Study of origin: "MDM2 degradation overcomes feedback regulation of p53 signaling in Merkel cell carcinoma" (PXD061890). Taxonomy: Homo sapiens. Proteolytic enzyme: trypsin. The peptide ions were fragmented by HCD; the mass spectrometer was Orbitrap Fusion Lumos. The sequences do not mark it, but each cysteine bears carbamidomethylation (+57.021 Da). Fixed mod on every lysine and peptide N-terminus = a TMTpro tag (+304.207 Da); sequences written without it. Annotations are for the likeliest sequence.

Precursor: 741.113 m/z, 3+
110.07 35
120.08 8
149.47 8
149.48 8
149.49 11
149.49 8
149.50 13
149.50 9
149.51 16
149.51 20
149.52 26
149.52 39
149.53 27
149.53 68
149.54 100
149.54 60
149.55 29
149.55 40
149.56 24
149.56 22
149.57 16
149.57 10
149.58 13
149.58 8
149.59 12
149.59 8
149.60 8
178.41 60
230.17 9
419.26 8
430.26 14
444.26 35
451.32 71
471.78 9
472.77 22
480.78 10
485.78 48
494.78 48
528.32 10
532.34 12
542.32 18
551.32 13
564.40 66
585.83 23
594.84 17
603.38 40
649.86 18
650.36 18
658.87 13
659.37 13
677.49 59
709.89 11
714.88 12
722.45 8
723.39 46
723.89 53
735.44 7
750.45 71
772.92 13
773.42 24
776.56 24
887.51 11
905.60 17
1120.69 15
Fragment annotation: y1 (451.32) | y2 (564.40) | y3 (677.49) | y4 (776.56) | y5 (905.60) | y7 (1120.69) | b1 (419.26) | b2 (532.34) | b3 (603.38) | b4 (750.45) | b5 (887.51) | b5++ (444.26) | b6++ (494.78) | b7++ (551.32) | b8++ (594.84) | b9++ (658.87) | b10++ (723.39) | b11++ (772.92) | b6-H2O++ (485.78) | b7-H2O++ (542.32) | b8-H2O++ (585.83) | b9-H2O++ (649.86) | a4 (722.45) | p-NH3+++ (735.44) | immonium H (110.07) | immonium F (120.08) | b9-H2O++ M+1 (650.36) | b9++ M+1 (659.37) | b10++ M+1 (723.89)
Sequences that fit:
1) NLAFHTLSQEVLLK	99%
Bond coverage: 13 of 13
Source protein: Armadillo-like helical domain-containing protein 3 (ARMH3, Q5T2E6)
Order not fixed by the main ion series: none